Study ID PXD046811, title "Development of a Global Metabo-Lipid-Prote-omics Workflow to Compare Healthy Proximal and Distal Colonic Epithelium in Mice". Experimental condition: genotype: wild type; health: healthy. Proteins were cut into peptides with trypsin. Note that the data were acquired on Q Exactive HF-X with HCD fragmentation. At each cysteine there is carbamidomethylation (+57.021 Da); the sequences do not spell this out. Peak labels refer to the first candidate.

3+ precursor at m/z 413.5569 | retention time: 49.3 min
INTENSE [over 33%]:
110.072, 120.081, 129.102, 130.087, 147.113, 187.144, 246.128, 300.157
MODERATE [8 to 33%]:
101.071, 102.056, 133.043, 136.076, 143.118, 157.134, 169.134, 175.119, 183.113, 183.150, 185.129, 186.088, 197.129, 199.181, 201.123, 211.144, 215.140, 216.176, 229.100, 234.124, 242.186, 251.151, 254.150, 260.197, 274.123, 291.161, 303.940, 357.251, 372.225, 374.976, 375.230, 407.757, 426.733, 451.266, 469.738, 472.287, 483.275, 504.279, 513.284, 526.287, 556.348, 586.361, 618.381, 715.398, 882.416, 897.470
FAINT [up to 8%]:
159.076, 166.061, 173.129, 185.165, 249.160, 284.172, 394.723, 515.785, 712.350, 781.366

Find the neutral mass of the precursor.
M = (m/z − 1.00728) × 3 = 1237.649 Da.

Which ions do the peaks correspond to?
147.113 = y1, 260.197 = y2, 357.251 = y3, 586.361 = y6, 715.398 = y7, 426.733 = y8^2, 483.275 = y9^2, 274.123 = b2, 781.366 = b7, 882.416 = b8, 129.102 = y1-18, 130.087 = y1-17, 242.186 = y2-18, 133.043 = a1, 246.128 = a2, 102.056 = immonium E, 110.072 = immonium H

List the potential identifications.
#1 CLIHEGATPIK - very strong, 99%

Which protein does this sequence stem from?
Basement membrane-specific heparan sulfate proteoglycan core protein (Hspg2, E9PZ16), residues 3040 to 3050.

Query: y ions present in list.
y1, y2, y3, y6, y7, y8 and y9.

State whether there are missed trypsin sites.
Zero missed sites.

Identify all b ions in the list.
b2, b7 and b8.